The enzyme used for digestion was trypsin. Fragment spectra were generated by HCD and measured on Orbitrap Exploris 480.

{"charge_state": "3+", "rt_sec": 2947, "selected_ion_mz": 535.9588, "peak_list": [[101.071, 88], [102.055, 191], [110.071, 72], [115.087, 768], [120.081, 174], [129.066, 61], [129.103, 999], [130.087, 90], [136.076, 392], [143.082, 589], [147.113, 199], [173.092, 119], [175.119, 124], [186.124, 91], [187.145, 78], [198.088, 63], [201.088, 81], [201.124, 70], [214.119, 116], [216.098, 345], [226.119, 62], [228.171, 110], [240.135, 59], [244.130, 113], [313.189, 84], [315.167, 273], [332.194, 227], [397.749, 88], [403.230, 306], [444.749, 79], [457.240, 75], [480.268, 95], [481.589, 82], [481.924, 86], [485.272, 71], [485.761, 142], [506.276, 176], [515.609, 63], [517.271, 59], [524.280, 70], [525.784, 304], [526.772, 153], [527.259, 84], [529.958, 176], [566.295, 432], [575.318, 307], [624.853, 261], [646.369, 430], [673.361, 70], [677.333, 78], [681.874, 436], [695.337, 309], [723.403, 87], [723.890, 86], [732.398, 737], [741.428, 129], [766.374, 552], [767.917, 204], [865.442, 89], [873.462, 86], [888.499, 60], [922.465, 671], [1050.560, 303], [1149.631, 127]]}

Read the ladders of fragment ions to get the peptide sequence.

The uncharged mass of the precursor at m/z 535.9588 (3+) is 1604.855 Da.

y ions read from the C-terminal end; the starting point is water plus a proton (19.018):
y1 147.113: +128.095 = K
y3 332.194: +185.081 = a gap that could be A + N, or G + Q
y4 403.230: +71.036 = A
y5 566.295: +163.065 = Y
y6 695.337: +129.042 = E
y7 766.374: +71.037 = A
y8 865.442: +99.068 = V
y9 922.465: +57.023 = G
y10 1050.560: +128.095 = K
y11 1149.631: +99.071 = V
From the end of the y ladder to the whole peptide (MH+): 456.23 = unidentified residues

b ladder as read from the N-terminus, with a proton (1.007) as the base:
b2 143.082: +142.075 = possibly A + A
b3 244.130: +101.048 = T
b5 457.240: +213.110 = a gap that could be G + R, or N + V
b 741.428: +284.188 = a gap that could be K + R

So far the sequence reads <gap 142.075>T<gap 213.110>VKGVAEYA<gap 185.081>K, with masses in place of the unread parts.

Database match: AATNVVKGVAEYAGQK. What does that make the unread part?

AA weighs 142.074, for the gap of 142.075.
NV weighs 213.111, for the gap of 213.110.
GQ weighs 185.080, for the gap of 185.081.
Whole peptide: calculated 1604.852 Da, measured 1604.855.

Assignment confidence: 99%
Assignments:
mz,ion
147.11,y1+
332.19,y3+
403.23,y4+
566.30,y5+
695.34,y6+
766.37,y7+
865.44,y8+
922.47,y9+
1050.56,y10+
525.78,y10++
1149.63,y11+
575.32,y11++
624.85,y12++
681.87,y13++
732.40,y14++
767.92,y15++
143.08,b2+
244.13,b3+
457.24,b5+
741.43,b8+
129.10,y1-H2O+
130.09,y1-NH3+
315.17,y3-NH3+
677.33,y6-H2O+
517.27,y10-NH3++
673.36,y13-NH3++
723.89,y14-NH3++
226.12,b3-H2O+
115.09,a2+
529.96,precursor-H2O+++
129.07,internal-AG
173.09,internal-AT
186.12,internal-KG
198.09,internal-TN-H2O
201.09,internal-AE
214.12,internal-NV
216.10,internal-TN
228.17,internal-VK
313.19,internal-NVV
101.07,immonium Q
102.06,immonium E
136.08,immonium Y